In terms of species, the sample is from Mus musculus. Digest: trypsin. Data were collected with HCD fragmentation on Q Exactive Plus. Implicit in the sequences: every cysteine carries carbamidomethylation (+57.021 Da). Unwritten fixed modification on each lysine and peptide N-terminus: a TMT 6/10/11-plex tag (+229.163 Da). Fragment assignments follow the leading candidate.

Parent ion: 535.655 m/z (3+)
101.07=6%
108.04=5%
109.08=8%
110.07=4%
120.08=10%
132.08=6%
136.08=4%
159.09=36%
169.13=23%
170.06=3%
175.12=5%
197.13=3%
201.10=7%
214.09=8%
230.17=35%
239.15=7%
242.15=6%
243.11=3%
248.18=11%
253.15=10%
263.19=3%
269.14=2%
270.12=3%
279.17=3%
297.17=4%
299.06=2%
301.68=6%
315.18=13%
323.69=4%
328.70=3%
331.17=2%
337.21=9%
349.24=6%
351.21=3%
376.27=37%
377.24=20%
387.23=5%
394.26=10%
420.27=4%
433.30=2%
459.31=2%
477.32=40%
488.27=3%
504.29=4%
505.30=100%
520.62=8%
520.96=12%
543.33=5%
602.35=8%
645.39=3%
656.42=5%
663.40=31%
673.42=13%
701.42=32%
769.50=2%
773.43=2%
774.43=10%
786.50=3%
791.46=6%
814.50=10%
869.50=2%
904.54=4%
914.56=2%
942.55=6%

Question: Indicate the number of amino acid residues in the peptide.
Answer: The peptide has 9 residues.

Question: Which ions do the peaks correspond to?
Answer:
376.27,y1
477.32,y2
663.40,y3
791.46,y4
904.54,y5
377.24,b1
505.30,b2
602.35,b3
701.42,b4
814.50,b5
942.55,b6
459.31,y2-H2O
645.39,y3-H2O
323.69,y3-NH3^2
774.43,y4-NH3
387.23,y4-H2O^2
488.27,b2-NH3
349.24,a1
673.42,a4
786.50,a5
914.56,a6
169.13,int PV-CO
197.13,int PV
242.15,int LQ
101.07,imm(Q)
120.08,imm(F)
159.09,imm(W)
230.17,tag ion

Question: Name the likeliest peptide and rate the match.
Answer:
* FQPVLQWTK (confidence 99%)

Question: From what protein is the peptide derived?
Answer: MHC class II regulatory factor RFX1 (Rfx1, P48377), residues 657 to 665.

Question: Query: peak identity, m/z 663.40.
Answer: The peak at m/z 663.40 is the ion y3, which here means the last 3 residues (WTK), charge 1+.